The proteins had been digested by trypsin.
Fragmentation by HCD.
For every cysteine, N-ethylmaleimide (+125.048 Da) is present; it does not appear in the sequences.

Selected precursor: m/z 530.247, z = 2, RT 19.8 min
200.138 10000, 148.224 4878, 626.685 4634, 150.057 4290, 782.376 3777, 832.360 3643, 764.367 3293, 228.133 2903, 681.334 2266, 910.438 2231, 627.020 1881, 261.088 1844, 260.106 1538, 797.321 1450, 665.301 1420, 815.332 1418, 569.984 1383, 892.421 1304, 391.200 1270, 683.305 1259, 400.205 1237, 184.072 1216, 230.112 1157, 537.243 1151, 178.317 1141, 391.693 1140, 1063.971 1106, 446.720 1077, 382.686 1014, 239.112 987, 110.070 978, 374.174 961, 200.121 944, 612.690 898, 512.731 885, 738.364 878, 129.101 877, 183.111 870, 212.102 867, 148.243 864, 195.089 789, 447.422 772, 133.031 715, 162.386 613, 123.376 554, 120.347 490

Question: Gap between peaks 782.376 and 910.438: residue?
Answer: Subtraction gives 128.062, which matches the residue mass of glutamine (Q) (128.059).

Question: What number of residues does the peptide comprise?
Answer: Residue count: 9.

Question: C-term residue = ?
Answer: M, methionine.

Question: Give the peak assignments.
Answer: 110.070 [imm(H)], 150.057 [y1], 200.138 [a2], 212.102 [int(TQ-H2O)], 228.133 [b2], 230.112 [int(TQ)], 239.112 [int(HT)], 260.106 [y2-H2O], 261.088 [y2-NH3], 382.686 [b7-H2O²⁺], 391.693 [b7²⁺], 446.720 [b8-H2O²⁺], 681.334 [b6], 764.367 [b7-H2O], 782.376 [b7], 815.332 [y7-NH3], 832.360 [y7], 892.421 [b8-H2O], 910.438 [b8]

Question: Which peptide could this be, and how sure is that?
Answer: NISHTQTQM
Confidence in the match: fairly high, 95%

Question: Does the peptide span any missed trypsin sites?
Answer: No, none.

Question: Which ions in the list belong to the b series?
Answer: b2, b6, b7 and b8.

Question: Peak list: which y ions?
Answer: y1 and y7.